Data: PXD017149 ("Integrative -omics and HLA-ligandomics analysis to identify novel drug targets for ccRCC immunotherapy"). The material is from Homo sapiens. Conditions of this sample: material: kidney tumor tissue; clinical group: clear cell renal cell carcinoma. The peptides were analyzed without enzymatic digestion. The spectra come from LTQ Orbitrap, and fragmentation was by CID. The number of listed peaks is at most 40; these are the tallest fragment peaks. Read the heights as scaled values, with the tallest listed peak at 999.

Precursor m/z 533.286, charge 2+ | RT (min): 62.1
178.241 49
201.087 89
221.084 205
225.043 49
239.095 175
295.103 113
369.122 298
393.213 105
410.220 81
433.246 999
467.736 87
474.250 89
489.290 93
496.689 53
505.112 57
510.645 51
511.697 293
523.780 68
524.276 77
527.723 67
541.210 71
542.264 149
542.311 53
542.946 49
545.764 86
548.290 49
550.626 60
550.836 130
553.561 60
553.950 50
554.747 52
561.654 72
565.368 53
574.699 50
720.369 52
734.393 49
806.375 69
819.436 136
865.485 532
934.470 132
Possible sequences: {"AEPLMTYKL": "90%"}
PTMs: none
Chemical formula: C49H80N10O14S
Bonds covered: 4 of 8
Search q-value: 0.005
Taxon: Homo sapiens
Peak labels:
178.241 49 ?
201.087 89 b(2)
221.084 205 ?
225.043 49 ?
239.095 175 ?
295.103 113 ?
369.122 298 ?
393.213 105 b(4)-H2O
410.220 81 ?
433.246 999 y(7)++
467.736 87 b(8)++
474.250 89 ?
489.290 93 ?
496.689 53 ?
505.112 57 ?
510.645 51 ?
511.697 293 ?
523.780 68 ?
524.276 77 prec-H2O++
527.723 67 ?
541.210 71 ?
542.264 149 b(5)
542.311 53 ?
542.946 49 ?
545.764 86 ?
548.290 49 ?
550.626 60 ?
550.836 130 ?
553.561 60 ?
553.950 50 ?
554.747 52 ?
561.654 72 ?
565.368 53 ?
574.699 50 ?
720.369 52 ?
734.393 49 internal PLMTYK
806.375 69 b(7)
819.436 136 ?
865.485 532 y(7)
934.470 132 b(8)